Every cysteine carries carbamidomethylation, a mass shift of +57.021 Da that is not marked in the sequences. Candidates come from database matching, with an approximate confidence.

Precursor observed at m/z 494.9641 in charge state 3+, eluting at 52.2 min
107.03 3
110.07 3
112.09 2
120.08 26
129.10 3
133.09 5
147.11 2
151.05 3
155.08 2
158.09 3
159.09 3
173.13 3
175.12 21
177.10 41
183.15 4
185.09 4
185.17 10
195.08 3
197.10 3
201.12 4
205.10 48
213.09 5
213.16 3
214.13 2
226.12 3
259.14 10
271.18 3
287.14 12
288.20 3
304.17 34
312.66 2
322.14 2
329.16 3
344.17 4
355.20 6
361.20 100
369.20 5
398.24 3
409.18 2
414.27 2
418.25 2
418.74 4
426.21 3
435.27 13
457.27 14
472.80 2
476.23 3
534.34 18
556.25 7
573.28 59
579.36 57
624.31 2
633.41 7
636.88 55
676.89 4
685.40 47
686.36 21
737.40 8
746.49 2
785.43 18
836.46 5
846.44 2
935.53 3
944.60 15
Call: LPDGRPTLVVFLR
Reliability: confident
Modified residues: none; Elemental formula: C69H115N19O17; Intensity explained: 41%; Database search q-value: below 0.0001; Measured neutral mass: 1481.870 Da
Interpreted peaks:
107.03 3 none
110.07 3 none
112.09 2 imm(R-NH3)
120.08 26 imm(F)
129.10 3 none
133.09 5 none
147.11 2 none
151.05 3 none
155.08 2 none
158.09 3 y1-NH3
159.09 3 none
173.13 3 none
175.12 21 y1
177.10 41 none
183.15 4 a2
185.09 4 none
185.17 10 none
195.08 3 none
197.10 3 none
201.12 4 none
205.10 48 none
213.09 5 none
213.16 3 none
214.13 2 none
226.12 3 none
259.14 10 none
271.18 3 y2-NH3
287.14 12 none
288.20 3 y2
304.17 34 none
312.66 2 none
322.14 2 none
329.16 3 int. DGR
344.17 4 none
355.20 6 none
361.20 100 none
369.20 5 b7^2+
398.24 3 none
409.18 2 none
414.27 2 none
418.25 2 y3-NH3
418.74 4 none
426.21 3 int. PDGR
435.27 13 y3
457.27 14 y12^3+
472.80 2 y8^2+
476.23 3 none
534.34 18 y4
556.25 7 none
573.28 59 none
579.36 57 y10^2+
624.31 2 int. PDGRPT
633.41 7 y5
636.88 55 y11^2+
676.89 4 y12-NH3^2+
685.40 47 y12^2+
686.36 21 none
737.40 8 b7
746.49 2 y6
785.43 18 none
836.46 5 none
846.44 2 none
935.53 3 none
944.60 15 y8

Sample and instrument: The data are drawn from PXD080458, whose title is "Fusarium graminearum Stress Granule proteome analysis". The sample under study is from Fusarium graminearum. The protease here was trypsin. Recorded on Q Exactive.